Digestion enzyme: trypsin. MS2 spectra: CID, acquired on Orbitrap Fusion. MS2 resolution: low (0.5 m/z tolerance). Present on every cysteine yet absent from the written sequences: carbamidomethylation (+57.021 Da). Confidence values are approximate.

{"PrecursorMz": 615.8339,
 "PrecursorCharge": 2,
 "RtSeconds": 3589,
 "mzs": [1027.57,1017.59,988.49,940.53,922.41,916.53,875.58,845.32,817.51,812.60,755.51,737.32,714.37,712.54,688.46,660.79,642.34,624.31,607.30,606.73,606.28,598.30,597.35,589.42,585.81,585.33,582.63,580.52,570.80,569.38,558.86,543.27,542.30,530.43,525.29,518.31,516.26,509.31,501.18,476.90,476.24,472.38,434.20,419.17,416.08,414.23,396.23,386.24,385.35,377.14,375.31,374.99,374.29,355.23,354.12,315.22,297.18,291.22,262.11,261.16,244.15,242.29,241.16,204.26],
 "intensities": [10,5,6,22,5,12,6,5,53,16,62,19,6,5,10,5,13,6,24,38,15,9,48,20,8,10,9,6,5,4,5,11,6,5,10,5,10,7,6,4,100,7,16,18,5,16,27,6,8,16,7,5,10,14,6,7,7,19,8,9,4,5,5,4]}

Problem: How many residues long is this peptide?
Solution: The peptide is 13 residues long.

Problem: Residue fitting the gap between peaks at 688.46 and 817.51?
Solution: The separation is 129.05, consistent with glutamate (E) at residue mass 129.04.

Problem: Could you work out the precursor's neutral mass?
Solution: By the relation M = (m/z − 1.00728) × 2, M is 1229.653 Da.

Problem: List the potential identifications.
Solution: GGVTVEVLGQSGK
Probability: 0.99
Alternatives: none

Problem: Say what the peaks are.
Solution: 204.26 (y2) | 291.22 (y3) | 297.18 (b4-H2O) | 315.22 (b4) | 396.23 (b5-H2O) | 414.23 (b5) | 419.17 (y4) | 476.24 (y5) | 509.31 (y10 2+) | 525.29 (b6-H2O) | 543.27 (b6) | 558.86 (y11 2+) | 589.42 (y6) | 606.73 (prec-H2O 2+) | 624.31 (b7-H2O) | 642.34 (b7) | 688.46 (y7) | 755.51 (b8) | 812.60 (b9) | 817.51 (y8) | 916.53 (y9) | 940.53 (b10) | 1017.59 (y10) | 1027.57 (b11)

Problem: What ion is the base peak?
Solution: It is y5 at m/z 476.24: the last 5 residues (GQSGK), charge 1+.

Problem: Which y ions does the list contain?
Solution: y2, y3, y4, y5, y6, y7, y8, y9, y10 and y11.